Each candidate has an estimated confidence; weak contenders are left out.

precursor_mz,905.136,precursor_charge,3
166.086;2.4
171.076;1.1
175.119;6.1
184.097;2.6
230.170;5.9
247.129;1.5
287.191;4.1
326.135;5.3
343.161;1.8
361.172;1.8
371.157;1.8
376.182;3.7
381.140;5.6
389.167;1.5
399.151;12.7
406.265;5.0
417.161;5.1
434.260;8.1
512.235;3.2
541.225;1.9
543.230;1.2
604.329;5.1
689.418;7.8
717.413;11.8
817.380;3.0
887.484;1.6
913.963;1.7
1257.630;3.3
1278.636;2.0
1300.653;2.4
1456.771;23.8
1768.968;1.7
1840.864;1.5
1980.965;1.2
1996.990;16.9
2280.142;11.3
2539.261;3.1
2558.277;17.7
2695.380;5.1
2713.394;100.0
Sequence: [TMT6plex]-GFP[Oxidation]GLP[Oxidation]GPSGEPGK[TMT6plex]QGPSGASGER
Estimated probability: 0.40
Lower-ranked matches: n/a
Fragment matches:
* 175.119 = y1
* 230.170 = tag ion
* 287.191 = b1
* 371.157 = internal PSGE
* 406.265 = a2
* 434.260 = b2
* 541.225 = internal P[Oxidation]GPSGE
* 604.329 = b4
* 689.418 = a5
* 717.413 = b5
* 817.380 = y9
* 887.484 = b7
* 913.963 = y17 2+
* 1257.630 = b11
* 1456.771 = y13
* 1768.968 = b14
* 1996.990 = y19
* 2280.142 = y22
* 2539.261 = b23
* 2713.394 = p

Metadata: Source species: Homo sapiens. Conditions of this sample: material: esophageal biopsy; multiplexed: Barrett's esophagus, paired adjacent normal and non-Barrett's control biopsies. Digestion: trypsin. The peptides were measured on Q Exactive HF-X. Processing: isotope clusters collapsed and converted to charge 1; other peaks left as measured.